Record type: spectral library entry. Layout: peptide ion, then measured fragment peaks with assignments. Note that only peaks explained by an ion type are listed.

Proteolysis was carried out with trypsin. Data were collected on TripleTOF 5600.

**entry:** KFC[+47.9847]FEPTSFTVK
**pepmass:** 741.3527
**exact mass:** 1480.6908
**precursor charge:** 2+
120.078 4 "Imm-F"
129.102 9 "y(1)-H2O"
246.182 3 "y(2)"
248.171 3 "a(2)"
276.174 28 "b(2)"
427.168 25 "b(3)"
494.292 6 "y(4)"
574.236 20 "b(4)"
703.278 37 "b(5)"
779.436 100 "y(7)"
890.458 14 "y(8)-H2O"
908.467 55 "y(8)"
970.403 2 "b(8)-H2O"
1037.521 3 "y(9)-H2O"
1055.529 11 "y(9)"
1117.483 2 "b(9)-H2O"
1135.469 3 "b(9)"
1206.558 3 "y(10)"
1236.544 2 "b(10)"
1335.607 2 "b(11)"
Confidence: 0.90

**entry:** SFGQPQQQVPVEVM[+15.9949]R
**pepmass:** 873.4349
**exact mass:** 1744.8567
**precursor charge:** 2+
207.112 4 "a(2)"
235.108 4 "b(2)"
322.155 2 "y(2)"
354.179 2 "int(QPQ)"
420.191 4 "b(4)"
421.226 2 "y(3)"
482.237 4 "int(QPQQ)"
550.266 3 "y(4)"
581.307 4 "int(PQQQV)"
627.289 1 "b(6)-H2O"
645.295 2 "b(6)"
655.338 1 "y(11)-NH3^2"
682.391 13 "y(6)-CH4SO"
746.386 33 "y(6)"
773.354 1 "b(7)"
781.455 2 "y(7)-CH4SO"
845.453 6 "y(7)"
884.388 2 "b(8)-NH3"
901.413 3 "b(8)"
909.520 2 "y(8)-CH4SO"
973.520 5 "y(8)"
982.492 1 "b(9)-H2O"
983.453 2 "b(9)-NH3"
1000.486 10 "b(9)"
1037.572 3 "y(9)-CH4SO"
1101.574 3 "y(9)"
1229.617 1 "y(10)"
1262.688 9 "y(11)-CH4SO"
1326.679 16 "y(11)"
1511.765 2 "y(13)"
1745.869 100 "precursor"
Confidence: 0.99